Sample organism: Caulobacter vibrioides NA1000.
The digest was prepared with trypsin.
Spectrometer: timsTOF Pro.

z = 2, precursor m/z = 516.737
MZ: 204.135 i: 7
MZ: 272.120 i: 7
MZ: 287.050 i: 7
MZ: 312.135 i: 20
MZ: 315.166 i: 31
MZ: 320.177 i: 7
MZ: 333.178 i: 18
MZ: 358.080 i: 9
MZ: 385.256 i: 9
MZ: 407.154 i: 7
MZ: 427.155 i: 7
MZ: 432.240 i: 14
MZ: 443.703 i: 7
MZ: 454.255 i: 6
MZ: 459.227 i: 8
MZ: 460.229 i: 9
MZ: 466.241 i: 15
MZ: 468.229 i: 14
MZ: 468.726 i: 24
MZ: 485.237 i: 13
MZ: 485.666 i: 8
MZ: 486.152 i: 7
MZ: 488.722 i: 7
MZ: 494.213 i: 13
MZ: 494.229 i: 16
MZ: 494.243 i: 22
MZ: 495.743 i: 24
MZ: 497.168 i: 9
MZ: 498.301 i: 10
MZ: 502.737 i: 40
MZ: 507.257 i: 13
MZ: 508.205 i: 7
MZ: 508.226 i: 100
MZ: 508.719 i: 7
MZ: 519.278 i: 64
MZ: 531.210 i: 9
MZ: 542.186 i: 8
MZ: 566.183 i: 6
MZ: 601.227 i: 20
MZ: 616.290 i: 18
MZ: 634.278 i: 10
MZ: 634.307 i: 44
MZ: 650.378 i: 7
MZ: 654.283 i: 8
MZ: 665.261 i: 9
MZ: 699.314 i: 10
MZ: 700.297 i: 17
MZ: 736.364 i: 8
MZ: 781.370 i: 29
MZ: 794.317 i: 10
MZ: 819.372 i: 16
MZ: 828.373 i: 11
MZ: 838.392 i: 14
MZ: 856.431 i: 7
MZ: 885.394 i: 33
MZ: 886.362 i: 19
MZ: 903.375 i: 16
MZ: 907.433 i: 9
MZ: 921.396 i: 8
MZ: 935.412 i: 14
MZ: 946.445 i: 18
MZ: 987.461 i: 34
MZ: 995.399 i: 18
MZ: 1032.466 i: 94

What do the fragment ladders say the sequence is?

The precursor ion (m/z 516.737, charge 2+) has a neutral mass of 1031.459 Da.

y ions in order from the C-terminus, measured from water plus a proton (19.018):
y2 204.135: +185.117 = possibly G + K
y3 333.178: +129.043 = E
y5 519.278: +186.100 = possibly S + V
y6 634.307: +115.029 = D
y7 781.370: +147.063 = F
y8 838.392: +57.022 = G
Taking the last y ion from MH+ leaves 194.07 = possibly G + H

b series read N-terminus first; origin at a proton (1.007):
b ion 601.227: +600.220 = an unassigned stretch
b ion 700.297: +99.070 = V
b ion 886.362: +186.065 = possibly W, or A + D, or E + G
Remainder from the last b ion to MH+ minus water: 128.09 = K

Across the two ladders, b 601.227 to the complement of y 519.278: 87.03 = S
Across the two ladders, b 886.362 to the complement of y 204.135: 57.02 = G

These singly charged ions give only part of the sequence: [gap 194.07]GFDSVEGK.

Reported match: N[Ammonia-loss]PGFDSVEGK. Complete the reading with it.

N[Ammonia-loss]P weighs 194.069, for the gap of 194.07.
The whole peptide comes to 1031.456 Da, against 1031.459 measured.

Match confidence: high
Assignments:
y2+: 204.135
y3+: 333.178
y5+: 519.278
y6+: 634.307
y7+: 781.370
y8+: 838.392
y9++: 468.229
b6+: 601.227
b7+: 700.297
b9+: 886.362
y3-H2O+: 315.166
y6-H2O+: 616.290
y9-H2O++: 459.227
b5-NH3+: 497.168
p-NH3++: 508.226
p+: 1032.466
internal GFDS: 407.154